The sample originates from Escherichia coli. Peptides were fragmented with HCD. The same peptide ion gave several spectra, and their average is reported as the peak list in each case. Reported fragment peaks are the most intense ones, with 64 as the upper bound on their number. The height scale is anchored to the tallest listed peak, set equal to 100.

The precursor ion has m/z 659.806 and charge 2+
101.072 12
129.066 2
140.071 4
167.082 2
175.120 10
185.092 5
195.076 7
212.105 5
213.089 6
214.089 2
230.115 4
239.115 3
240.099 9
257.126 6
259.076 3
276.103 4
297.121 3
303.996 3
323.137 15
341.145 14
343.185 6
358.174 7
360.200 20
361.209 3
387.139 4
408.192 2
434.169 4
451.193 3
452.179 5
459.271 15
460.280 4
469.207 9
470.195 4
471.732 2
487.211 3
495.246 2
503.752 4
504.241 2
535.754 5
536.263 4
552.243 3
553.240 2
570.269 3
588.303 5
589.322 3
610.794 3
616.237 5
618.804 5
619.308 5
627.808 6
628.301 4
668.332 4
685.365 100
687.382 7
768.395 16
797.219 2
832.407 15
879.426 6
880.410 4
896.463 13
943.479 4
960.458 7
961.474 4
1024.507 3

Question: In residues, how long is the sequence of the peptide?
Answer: Its length is 11 residues.

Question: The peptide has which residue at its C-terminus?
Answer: The residue is arginine (R).

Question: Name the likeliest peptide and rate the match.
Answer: ETQQM(+15.99)PEVGQR - 99%

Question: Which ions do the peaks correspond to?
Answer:
101.072	imm Q
175.120	y1
212.105	TQ-H2O internal
213.089	b2-H2O
214.089	b2-H2O isotope
230.115	TQ internal
257.126	QQ internal
276.103	QM(+15.99) internal
341.145	b3-H2O
343.185	y6 2+
358.174	TQQ internal
360.200	y3
361.209	y3 isotope
408.192	y7-NH3 2+
459.271	y4
460.280	y4 isotope
469.207	b4-H2O
470.195	b4-NH3
471.732	y8-H2O 2+
487.211	b4
535.754	y9-H2O 2+
536.263	y9-NH3 2+
588.303	y5
616.237	b5-H2O
627.808	precursor-CH4SO 2+
628.301	precursor-CH4SO 2+ isotope
668.332	y6-NH3
685.365	y6
768.395	y7-CH4SO
832.407	y7
896.463	y8-CH4SO
960.458	y8
961.474	y8 isotope
1024.507	y9-CH4SO